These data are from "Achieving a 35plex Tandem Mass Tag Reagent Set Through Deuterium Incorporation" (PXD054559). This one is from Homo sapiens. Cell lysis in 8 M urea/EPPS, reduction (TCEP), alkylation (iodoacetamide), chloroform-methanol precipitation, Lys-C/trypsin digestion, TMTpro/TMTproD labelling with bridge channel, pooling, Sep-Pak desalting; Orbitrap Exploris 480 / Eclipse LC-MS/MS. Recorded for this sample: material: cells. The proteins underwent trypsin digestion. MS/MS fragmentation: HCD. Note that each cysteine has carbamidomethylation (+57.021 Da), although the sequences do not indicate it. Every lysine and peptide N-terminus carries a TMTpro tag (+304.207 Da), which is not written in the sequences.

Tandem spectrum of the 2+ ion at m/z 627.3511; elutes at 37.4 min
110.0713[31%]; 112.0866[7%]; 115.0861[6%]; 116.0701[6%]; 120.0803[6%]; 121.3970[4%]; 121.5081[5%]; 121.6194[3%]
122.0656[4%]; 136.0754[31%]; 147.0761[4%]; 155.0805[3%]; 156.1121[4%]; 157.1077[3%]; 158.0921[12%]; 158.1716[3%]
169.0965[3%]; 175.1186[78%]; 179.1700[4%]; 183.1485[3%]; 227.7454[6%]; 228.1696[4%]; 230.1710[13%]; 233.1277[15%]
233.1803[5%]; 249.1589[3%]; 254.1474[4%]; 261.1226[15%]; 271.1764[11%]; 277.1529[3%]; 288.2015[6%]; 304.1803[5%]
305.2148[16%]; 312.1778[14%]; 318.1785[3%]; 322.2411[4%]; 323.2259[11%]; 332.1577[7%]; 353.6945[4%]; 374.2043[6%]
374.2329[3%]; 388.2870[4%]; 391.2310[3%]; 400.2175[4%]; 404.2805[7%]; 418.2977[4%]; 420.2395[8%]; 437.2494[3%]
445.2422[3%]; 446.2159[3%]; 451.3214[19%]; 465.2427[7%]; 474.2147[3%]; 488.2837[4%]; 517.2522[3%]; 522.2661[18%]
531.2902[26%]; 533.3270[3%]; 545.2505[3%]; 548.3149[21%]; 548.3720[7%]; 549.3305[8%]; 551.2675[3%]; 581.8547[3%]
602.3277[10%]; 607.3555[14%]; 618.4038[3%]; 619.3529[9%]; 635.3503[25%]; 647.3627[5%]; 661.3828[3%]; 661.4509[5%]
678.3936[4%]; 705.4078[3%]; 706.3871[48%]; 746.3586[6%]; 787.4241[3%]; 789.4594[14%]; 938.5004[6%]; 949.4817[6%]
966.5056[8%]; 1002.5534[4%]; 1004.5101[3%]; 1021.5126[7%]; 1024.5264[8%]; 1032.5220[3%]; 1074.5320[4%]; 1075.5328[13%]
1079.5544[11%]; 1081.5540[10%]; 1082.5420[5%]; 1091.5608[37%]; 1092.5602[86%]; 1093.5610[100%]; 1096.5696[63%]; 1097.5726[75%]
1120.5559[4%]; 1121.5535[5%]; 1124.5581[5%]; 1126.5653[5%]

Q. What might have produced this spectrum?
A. CGIAPYIR (confidence 99%)

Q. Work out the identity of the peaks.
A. 112.0866 imm(R-17); 136.0754 imm(Y); 157.1077 y(1)-18; 158.0921 y(1)-17; 175.1186 y(1); 271.1764 y(2)-17; 288.2015 y(2); 305.2148 whole tag; 332.1577 int. APY; 374.2043 int. PYI; 437.2494 a(1); 445.2422 int. IAPY; 465.2427 b(1); 522.2661 b(2); 531.2902 y(4)-17; 548.3149 y(4); 602.3277 y(5)-17; 607.3555 a(3); 619.3529 y(5); 635.3503 b(3); 678.3936 a(4); 706.3871 b(4); 789.4594 y(7); 938.5004 a(6); 966.5056 b(6)

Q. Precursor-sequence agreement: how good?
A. That is an error of -3.7 ppm, since the calculated m/z is 627.3534.

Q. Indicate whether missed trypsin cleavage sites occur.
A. The peptide contains none.

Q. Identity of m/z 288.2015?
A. The peak at m/z 288.2015 is assigned to y(2), which represents the last 2 residues (IR), charge 1+.